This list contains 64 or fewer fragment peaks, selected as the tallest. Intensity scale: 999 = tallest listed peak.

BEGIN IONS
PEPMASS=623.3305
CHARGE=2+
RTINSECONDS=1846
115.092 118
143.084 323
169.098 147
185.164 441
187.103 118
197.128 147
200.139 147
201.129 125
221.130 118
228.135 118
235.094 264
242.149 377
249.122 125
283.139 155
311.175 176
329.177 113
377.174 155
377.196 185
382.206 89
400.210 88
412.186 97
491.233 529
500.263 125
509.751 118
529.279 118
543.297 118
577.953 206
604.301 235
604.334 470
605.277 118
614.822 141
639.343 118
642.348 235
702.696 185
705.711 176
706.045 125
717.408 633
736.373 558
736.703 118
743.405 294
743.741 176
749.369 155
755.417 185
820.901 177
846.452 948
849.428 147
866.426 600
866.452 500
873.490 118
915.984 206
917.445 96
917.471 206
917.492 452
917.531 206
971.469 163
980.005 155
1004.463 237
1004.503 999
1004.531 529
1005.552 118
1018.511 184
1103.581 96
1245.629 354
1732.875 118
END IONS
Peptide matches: {"AAVSAELLNMAR": "near certain"}
Calculated mass: 1244.6547 Da
Bond coverage: 8 of 11
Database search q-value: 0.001
Protein match: Uncharacterized protein (X801_07105, A0A1S8WRW1)
Location: 224-235
Species: Opisthorchis viverrini
Neutral mass: 1244.646 Da
Fragment matches: 377.196 is y3; 491.233 is y4; 604.334 is y5; 717.408 is y6; 846.452 is y7; 917.492 is y8; 1004.531 is y9; 1103.581 is y10; 143.084 is b2; 242.149 is b3; 329.177 is b4; 642.348 is b7; 755.417 is b8; 543.297 is y10-H2O++; 311.175 is b4-H2O; 382.206 is b5-H2O; 614.822 is precursor-NH3++

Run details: Taxon: Opisthorchis viverrini. The sample: material: 120k extracellular vesicles from adult worm excretory/secretory products; medium: RPMI 1640 with 1% glucose; extract: surface peptides (trypsin shaving). The enzyme used for digestion was trypsin. Instrument = TripleTOF 6600.